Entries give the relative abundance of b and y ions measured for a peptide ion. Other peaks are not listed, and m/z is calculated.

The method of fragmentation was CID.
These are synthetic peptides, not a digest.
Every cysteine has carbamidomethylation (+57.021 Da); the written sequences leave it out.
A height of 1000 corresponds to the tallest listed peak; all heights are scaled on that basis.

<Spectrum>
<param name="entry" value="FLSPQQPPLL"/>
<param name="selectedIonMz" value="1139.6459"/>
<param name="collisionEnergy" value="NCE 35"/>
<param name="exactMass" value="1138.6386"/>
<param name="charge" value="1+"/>
<mz>342.239 439.292 567.350 573.303 695.409 701.362 792.461 798.414 879.493 895.467 1008.551</mz>
<relInt>40 1000 60 20 10 360 680 80 220 20 410</relInt>
<annotation>"y3" "y4" "y5" "b5" "y6" "b6" "y7" "b7" "y8" "b8" "b9"</annotation>
</Spectrum>

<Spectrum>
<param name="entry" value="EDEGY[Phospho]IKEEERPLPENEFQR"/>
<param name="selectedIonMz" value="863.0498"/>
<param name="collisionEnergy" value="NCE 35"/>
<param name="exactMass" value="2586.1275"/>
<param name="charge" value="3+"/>
<mz>411.691 450.246 460.217 516.759 565.285 579.289 643.336 674.171 693.331 707.857 729.793 772.379 787.255 822.374 834.861 836.900 883.388 900.947 915.350 919.427 947.909 957.489 1004.930 1032.511 1044.392 1079.004 1107.515 1129.564 1172.036 1173.435 1207.015 1285.665 1302.477</mz>
<relInt>50 90 60 10 50 40 270 30 130 1000 20 660 40 40 30 870 20 360 10 340 30 420 10 10 20 50 100 260 30 40 20 20 10</relInt>
<annotation>"y6(2+)" "y3" "y7(2+)" "y8(2+)" "y9(2+)" "y4" "y10(2+)" "b5" "y5" "y11(2+)" "b11(2+)" "y12(2+)" "b6" "y6" "b13(2+)" "y13(2+)" "b14(2+)" "y14(2+)" "b7" "y7" "b15(2+)" "y15(2+)" "b16(2+)" "y8" "b8" "y16(2+)" "y17(2+)" "y9" "y18(2+)" "b9" "b19(2+)" "y10" "b10"</annotation>
</Spectrum>

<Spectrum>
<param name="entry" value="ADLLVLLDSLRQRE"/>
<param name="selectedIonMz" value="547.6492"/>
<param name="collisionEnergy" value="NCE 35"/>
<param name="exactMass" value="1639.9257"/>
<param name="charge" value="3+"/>
<mz>187.071 300.155 351.206 394.722 413.239 452.236 508.778 512.308 565.320 614.854 625.392 671.396 727.938 738.476 785.452 853.503</mz>
<relInt>20 140 20 140 150 160 220 190 1000 980 80 390 580 60 50 10</relInt>
<annotation>"b2" "b3" "y5(2+)" "y6(2+)" "b4" "y7(2+)" "y8(2+)" "b5" "y9(2+)" "y10(2+)" "b6" "y11(2+)" "y12(2+)" "b7" "y13(2+)" "b8"</annotation>
</Spectrum>

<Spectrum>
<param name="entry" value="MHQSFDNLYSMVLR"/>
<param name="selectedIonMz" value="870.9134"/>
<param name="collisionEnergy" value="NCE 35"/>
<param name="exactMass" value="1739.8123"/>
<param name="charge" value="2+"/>
<mz>269.107 288.203 387.271 397.165 441.249 484.197 487.213 498.271 518.312 568.745 605.344 612.261 629.318 631.266 672.834 677.781 736.864 746.293 768.407 783.858 805.393 860.336 881.491 973.420 995.534 1110.561 1136.483 1223.515 1257.630 1344.662 1354.555 1453.624 1472.720 1566.708</mz>
<relInt>420 87 58 304 14 72 14 14 116 29 420 43 29 101 14 29 145 333 493 43 797 87 145 261 580 493 275 58 406 1000 72 130 898 87</relInt>
<annotation>"b2" "y2" "y3" "b3" "y7(2+)" "b4" "b8(2+)" "y8(2+)" "y4" "b9(2+)" "y5" "b10(2+)" "y10(2+)" "b5" "y11(2+)" "b11(2+)" "y12(2+)" "b6" "y6" "b13(2+)" "y13(2+)" "b7" "y7" "b8" "y8" "y9" "b9" "b10" "y10" "y11" "b11" "b12" "y12" "b13"</annotation>
</Spectrum>